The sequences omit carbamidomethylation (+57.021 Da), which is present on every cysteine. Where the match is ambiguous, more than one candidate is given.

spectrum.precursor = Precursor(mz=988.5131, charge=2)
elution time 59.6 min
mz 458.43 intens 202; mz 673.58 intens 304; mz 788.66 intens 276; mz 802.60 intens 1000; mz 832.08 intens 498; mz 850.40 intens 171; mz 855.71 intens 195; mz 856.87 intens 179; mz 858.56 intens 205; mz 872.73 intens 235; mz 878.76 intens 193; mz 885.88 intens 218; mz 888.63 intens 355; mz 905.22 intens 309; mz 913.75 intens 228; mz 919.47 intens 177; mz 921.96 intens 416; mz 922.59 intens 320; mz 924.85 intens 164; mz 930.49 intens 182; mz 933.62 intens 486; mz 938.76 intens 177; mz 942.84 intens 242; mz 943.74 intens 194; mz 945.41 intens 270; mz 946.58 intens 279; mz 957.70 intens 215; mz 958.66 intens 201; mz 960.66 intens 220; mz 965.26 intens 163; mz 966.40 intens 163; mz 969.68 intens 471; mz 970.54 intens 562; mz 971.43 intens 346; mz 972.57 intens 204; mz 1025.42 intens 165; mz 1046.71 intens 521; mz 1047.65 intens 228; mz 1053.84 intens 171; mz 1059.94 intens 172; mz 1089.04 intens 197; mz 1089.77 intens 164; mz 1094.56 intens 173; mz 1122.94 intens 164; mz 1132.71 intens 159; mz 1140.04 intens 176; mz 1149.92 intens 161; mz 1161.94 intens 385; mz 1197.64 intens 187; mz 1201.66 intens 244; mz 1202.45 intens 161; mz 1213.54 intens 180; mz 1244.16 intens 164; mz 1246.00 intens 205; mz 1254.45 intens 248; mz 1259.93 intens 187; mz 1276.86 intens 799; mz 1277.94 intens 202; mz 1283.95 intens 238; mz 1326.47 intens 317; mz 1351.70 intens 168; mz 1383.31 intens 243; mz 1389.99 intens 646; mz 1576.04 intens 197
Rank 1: AELSWLDDLMESKGLIR
Chance of being right: 99%
Modifications: none
Theoretical neutral mass: 1975.0085 Da
From protein: Uncharacterized protein YlbA (ylbA, O34743)
Residues: 14-30
Taxon: Bacillus subtilis
Observed mass: 1975.012 Da
Order not fixed by the main ion series: A1-E2, S12-K13, G14-R17
Peak identities: 458.43 (y4), 673.58 (y6), 788.66 (y13²⁺ or b14²⁺), 802.60 (y7), 832.08 (y14²⁺), 888.63 (y15²⁺), 930.49 (b8), 933.62 (y8), 1046.71 (y9), 1047.65 (y9 M+1), 1161.94 (y10), 1276.86 (y11), 1277.94 (y11 M+1), 1389.99 (y12), 1576.04 (y13)

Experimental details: Origin (species): Bacillus subtilis subsp. subtilis str. 168. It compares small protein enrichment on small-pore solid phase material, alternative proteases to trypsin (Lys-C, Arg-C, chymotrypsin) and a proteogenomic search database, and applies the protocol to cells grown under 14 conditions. Experimental condition: strain: 168 trp+; material: cells (intracellular proteins); extract: Arg-C digest; method: LTQ Orbitrap Elite, CID. The peptides result from digestion with trypsin. The fragments were produced by CID. Expect fragment mass errors of up to 0.5 m/z.